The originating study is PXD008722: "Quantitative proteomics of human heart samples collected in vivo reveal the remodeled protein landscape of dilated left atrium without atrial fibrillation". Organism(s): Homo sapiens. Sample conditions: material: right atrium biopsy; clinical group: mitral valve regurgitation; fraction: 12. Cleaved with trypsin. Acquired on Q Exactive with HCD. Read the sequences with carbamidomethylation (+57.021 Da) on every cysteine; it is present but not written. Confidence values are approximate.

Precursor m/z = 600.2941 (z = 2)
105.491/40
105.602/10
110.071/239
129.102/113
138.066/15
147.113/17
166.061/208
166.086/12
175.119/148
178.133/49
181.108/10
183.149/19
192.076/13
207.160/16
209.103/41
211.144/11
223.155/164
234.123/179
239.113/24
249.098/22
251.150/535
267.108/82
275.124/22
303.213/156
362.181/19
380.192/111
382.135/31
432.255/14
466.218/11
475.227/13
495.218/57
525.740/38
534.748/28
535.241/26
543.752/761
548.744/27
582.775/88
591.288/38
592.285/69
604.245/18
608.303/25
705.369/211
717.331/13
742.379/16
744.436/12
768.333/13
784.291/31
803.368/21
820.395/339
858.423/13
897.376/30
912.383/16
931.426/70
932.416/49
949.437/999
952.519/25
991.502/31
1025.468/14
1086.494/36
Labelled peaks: 175.12 = y1 | 303.21 = y2 | 432.26 = y3 | 592.29 = y4 | 705.37 = y5 | 820.40 = y6 | 949.44 = y7 | 475.23 = y7^2+ | 1086.49 = y8 | 543.75 = y8^2+ | 251.15 = b2 | 380.19 = b3 | 495.22 = b4 | 608.30 = b5 | 768.33 = b6 | 897.38 = b7 | 1025.47 = b8 | 803.37 = y6-NH3 | 931.43 = y7-H2O | 932.42 = y7-NH3 | 466.22 = y7-H2O^2+ | 534.75 = y8-H2O^2+ | 535.24 = y8-NH3^2+ | 362.18 = b3-H2O | 223.16 = a2 | 591.29 = parent-H2O^2+ | 239.11 = HE-CO internal | 249.10 = HE-H2O internal | 267.11 = HE internal | 382.14 = HED internal | 110.07 = Imm-H
Leading candidate: LHEDLCEKR
Chance of being right: 0.99
Calculated mass: 1198.5765 Da
Mass error: -2.3 ppm
Explained intensity: 80%
Bonds covered: 8 of 8
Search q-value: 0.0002
Protein: Leucine-rich repeat-containing protein 47 (LRRC47, Q8N1G4)
Protein positions: 362-370
Species: Homo sapiens
Residues whose order the peaks leave open: none